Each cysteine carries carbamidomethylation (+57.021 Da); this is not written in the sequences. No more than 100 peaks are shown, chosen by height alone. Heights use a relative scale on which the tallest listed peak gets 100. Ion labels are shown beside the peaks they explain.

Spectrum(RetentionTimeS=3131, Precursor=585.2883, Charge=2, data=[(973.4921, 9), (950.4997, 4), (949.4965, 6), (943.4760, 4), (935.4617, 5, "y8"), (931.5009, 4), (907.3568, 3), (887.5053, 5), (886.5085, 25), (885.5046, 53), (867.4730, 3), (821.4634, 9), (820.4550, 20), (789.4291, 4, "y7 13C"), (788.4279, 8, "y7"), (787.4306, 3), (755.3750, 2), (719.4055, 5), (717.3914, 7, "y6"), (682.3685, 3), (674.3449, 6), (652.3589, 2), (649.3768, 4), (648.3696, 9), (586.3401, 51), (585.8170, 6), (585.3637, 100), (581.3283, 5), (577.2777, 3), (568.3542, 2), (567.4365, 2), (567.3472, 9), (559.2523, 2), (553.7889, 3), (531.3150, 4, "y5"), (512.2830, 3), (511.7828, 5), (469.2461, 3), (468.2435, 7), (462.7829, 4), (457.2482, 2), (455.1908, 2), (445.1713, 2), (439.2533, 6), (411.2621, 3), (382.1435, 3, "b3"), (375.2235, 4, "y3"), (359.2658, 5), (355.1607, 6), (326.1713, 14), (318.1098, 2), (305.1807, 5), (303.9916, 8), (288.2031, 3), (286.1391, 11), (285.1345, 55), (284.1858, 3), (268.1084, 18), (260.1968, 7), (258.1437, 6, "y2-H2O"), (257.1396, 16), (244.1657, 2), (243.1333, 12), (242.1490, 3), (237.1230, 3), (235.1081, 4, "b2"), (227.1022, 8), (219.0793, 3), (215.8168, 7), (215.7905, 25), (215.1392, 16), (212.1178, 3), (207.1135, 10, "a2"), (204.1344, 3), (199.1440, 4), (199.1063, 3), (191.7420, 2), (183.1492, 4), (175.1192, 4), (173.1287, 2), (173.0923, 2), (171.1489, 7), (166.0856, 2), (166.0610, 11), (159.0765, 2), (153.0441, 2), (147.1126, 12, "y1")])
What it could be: {"YAM[Oxidation]AWGVVEK": "probable"}
Modifications: oxidation on M3; Calculated monoisotopic mass: 1168.5587 Da; Error: +2.9 ppm; Matched intensity: 9%; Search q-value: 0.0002; Taxon: Bos taurus; Neutral mass: 1168.562 Da

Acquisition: The biological source of the sample is Bos taurus. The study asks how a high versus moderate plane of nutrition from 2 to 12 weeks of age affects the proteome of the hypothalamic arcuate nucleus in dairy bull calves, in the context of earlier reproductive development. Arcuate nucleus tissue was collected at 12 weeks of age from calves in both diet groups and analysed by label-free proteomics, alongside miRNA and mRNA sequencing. The sample was digested using trypsin. Peptides were fragmented with HCD and the spectra were recorded on Q Exactive HF.